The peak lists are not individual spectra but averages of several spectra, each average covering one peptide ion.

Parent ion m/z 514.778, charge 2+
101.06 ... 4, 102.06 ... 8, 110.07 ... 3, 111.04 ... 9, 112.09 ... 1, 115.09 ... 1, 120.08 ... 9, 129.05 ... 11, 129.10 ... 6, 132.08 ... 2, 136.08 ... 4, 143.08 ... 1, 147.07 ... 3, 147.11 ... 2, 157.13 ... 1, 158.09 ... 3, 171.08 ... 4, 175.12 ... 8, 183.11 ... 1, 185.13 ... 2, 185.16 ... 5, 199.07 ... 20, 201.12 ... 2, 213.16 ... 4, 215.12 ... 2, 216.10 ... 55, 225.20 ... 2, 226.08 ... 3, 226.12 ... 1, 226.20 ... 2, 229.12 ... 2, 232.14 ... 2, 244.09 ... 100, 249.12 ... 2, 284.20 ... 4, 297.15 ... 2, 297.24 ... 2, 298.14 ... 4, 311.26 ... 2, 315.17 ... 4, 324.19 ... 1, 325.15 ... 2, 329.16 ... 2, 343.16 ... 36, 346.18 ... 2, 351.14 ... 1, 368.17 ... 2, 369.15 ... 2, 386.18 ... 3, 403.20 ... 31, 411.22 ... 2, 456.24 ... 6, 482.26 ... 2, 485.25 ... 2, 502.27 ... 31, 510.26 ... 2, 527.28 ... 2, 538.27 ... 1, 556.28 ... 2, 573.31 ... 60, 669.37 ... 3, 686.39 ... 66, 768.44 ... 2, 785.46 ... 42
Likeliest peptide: (cam)-GEVLAVGNGR
Match confidence: fairly confident
Alternative assignments: GE(cam)VLAVGNGR [doubtful]
Modified residues: carbamidomethylation on the N-terminus; Chemical formula: C42H73N15O15; Explained intensity: 82%; Source protein: Co-chaperonin GroES (groES, P0A6F9); Order taken from the database: G1-E2
What each peak is (top candidate):
101.06 ... 4 [?], 102.06 ... 8 [imm(E)], 110.07 ... 3 [?], 111.04 ... 9 [?], 112.09 ... 1 [imm(R-NH3)], 115.09 ... 1 [?], 120.08 ... 9 [?], 129.05 ... 11 [?], 129.10 ... 6 [?], 132.08 ... 2 [?], 136.08 ... 4 [?], 143.08 ... 1 [?], 147.07 ... 3 [?], 147.11 ... 2 [?], 157.13 ... 1 [internal-LA-CO], 158.09 ... 3 [y1-NH3], 171.08 ... 4 [?], 175.12 ... 8 [y1], 183.11 ... 1 [?], 185.13 ... 2 [internal-LA], 185.16 ... 5 [internal-VL-CO], 199.07 ... 20 [?], 201.12 ... 2 [internal-EV-CO], 213.16 ... 4 [internal-VL], 215.12 ... 2 [y2-NH3], 216.10 ... 55 [a2], 225.20 ... 2 [?], 226.08 ... 3 [b2-H2O], 226.12 ... 1 [?], 226.20 ... 2 [?], 229.12 ... 2 [internal-EV], 232.14 ... 2 [y2], 244.09 ... 100 [b2], 249.12 ... 2 [?], 284.20 ... 4 [internal-VLA], 297.15 ... 2 [?], 297.24 ... 2 [?], 298.14 ... 4 [?], 311.26 ... 2 [?], 315.17 ... 4 [a3], 324.19 ... 1 [?], 325.15 ... 2 [b3-H2O], 329.16 ... 2 [y3-NH3], 343.16 ... 36 [b3], 346.18 ... 2 [y3], 351.14 ... 1 [?], 368.17 ... 2 [?], 369.15 ... 2 [?], 386.18 ... 3 [y4-NH3], 403.20 ... 31 [y4], 411.22 ... 2 [?], 456.24 ... 6 [b4], 482.26 ... 2 [?], 485.25 ... 2 [y5-NH3], 502.27 ... 31 [y5], 510.26 ... 2 [?], 527.28 ... 2 [b5], 538.27 ... 1 [?], 556.28 ... 2 [y6-NH3], 573.31 ... 60 [y6], 669.37 ... 3 [y7-NH3], 686.39 ... 66 [y7], 768.44 ... 2 [y8-NH3], 785.46 ... 42 [y8]

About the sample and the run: The sample was sourced from Escherichia coli. Fragmented using HCD.